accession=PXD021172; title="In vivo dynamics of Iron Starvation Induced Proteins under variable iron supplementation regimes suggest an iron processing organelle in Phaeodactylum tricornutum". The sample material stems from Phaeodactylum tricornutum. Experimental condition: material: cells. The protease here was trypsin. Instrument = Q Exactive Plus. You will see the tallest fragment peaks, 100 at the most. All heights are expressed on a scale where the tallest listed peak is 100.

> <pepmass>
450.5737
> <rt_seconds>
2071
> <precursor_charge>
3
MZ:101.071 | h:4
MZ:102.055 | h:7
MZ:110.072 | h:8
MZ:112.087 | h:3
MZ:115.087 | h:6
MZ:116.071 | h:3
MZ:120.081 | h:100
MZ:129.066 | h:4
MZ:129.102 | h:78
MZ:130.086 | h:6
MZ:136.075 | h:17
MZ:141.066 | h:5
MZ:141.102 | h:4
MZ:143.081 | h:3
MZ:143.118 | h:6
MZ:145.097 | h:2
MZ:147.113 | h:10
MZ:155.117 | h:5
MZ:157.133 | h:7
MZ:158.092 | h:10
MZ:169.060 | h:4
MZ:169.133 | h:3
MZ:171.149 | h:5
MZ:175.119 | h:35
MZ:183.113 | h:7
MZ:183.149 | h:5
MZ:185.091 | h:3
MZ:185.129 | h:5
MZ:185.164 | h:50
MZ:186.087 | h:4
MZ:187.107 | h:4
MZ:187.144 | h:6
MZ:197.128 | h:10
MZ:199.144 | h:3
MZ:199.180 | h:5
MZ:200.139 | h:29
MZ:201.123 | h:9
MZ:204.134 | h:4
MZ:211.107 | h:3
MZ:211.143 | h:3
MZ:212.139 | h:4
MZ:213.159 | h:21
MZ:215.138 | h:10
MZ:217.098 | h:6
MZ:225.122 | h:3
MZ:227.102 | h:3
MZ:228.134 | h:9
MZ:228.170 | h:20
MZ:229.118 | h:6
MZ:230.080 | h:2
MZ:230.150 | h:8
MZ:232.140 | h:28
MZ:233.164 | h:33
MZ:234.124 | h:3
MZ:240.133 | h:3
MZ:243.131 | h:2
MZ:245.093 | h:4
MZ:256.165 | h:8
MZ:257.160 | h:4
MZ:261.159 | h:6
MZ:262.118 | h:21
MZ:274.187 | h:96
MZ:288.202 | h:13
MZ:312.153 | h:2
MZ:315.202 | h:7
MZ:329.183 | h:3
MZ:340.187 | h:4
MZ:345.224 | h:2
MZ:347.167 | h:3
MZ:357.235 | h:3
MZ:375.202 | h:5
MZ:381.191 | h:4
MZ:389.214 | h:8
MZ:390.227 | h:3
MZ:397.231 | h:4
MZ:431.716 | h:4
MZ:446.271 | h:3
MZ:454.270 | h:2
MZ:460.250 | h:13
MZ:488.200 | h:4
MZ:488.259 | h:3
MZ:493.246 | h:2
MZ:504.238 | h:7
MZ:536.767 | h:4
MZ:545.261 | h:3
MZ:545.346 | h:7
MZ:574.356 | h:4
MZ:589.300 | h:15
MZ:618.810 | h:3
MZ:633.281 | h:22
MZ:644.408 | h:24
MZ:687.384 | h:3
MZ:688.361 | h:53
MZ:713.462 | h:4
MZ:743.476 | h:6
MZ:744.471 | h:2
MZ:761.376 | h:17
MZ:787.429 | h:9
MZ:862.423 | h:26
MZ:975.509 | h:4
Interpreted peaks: {"175.12": "y1 +R", "274.19": "y2 +V", "389.21": "y3 +D", "504.24": "y4 +D", "633.28": "y5 +E", "761.38": "y6 +K", "381.19": "y6²⁺", "862.42": "y7 +T", "431.72": "y7²⁺", "975.51": "y8 +L", "488.26": "y8²⁺", "618.81": "y10²⁺ +FN", "261.16": "b2 +LF", "375.20": "b3 +N", "158.09": "y1-NH3", "257.16": "y2-NH3", "536.77": "y9-NH3²⁺", "233.16": "a2", "329.18": "NLT internal", "488.20": "KEDD internal", "102.06": "Imm-E", "112.09": "Imm-R-NH3", "120.08": "Imm-F"}
Best match: LFNLTKEDDVR
Probability: 99%
Not ruled out: none in contention
Monoisotopic mass: 1348.6987 Da | Precursor mass error: +0.4 ppm | Backbone bonds with an ion: 10 of 10 | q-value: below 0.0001 | Protein match: 40S ribosomal protein S6 (PHATR_18559, B5Y4X4) | Residues: 144-154